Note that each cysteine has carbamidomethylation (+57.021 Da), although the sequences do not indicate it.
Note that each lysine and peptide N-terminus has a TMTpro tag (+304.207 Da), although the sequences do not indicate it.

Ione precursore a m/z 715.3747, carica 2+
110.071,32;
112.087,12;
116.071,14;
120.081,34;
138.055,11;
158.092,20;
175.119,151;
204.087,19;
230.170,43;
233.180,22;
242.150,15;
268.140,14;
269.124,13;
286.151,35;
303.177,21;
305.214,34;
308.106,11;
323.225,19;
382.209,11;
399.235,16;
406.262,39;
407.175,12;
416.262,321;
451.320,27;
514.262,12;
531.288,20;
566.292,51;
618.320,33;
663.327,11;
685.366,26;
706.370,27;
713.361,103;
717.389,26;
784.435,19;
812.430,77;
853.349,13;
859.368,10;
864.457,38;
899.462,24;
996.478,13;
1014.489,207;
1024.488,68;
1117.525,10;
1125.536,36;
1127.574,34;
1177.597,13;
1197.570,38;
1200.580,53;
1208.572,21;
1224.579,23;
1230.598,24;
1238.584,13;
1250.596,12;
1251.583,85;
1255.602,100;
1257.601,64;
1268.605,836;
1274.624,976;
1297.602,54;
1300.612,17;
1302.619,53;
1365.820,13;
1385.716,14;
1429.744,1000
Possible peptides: {"TCFVSDLQR": "near certain"}
Modified residues: only the fixed ones | Elemental formula: C55[13C]7H101N15[15N]2O19S | Calculated monoisotopic mass: 1428.7356 Da | Precursor mass error: -0.5 ppm | Bond coverage: 8 of 8 | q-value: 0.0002 | Protein match: Actin related protein 10 (Actr10, A0A8I6A8R4) | Position in protein: 276-284 | Taxon: Rattus norvegicus | Measured neutral mass: 1428.735 Da | Stretches of unproven order: none
Matched peaks: 175.119 y_1; 303.177 y_2; 416.262 y_3; 531.288 y_4; 618.320 y_5; 717.389 y_6; 864.457 y_7; 1024.488 y_8; 406.262 b_1; 566.292 b_2; 713.361 b_3; 812.430 b_4; 899.462 b_5; 1014.489 b_6; 1127.574 b_7; 158.092 y_1-NH3; 286.151 y_2-NH3; 399.235 y_3-NH3; 514.262 y_4-NH3; 996.478 b_6-H2O; 685.366 a_3; 784.435 a_4; 706.370 p-H2O 2+; 1429.744 p; 407.175 internal CFV; 112.087 immonium R-NH3; 120.081 immonium F; 305.214 tag ion

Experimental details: The sample analysed here came from Rattus norvegicus. Recorded for this sample: material: hippocampus; time: young adult (8 weeks old at start); tmt mix: ethanol gavage and water gavage rats; fraction: 2. The protease used was trypsin. These spectra were measured on Q Exactive HF.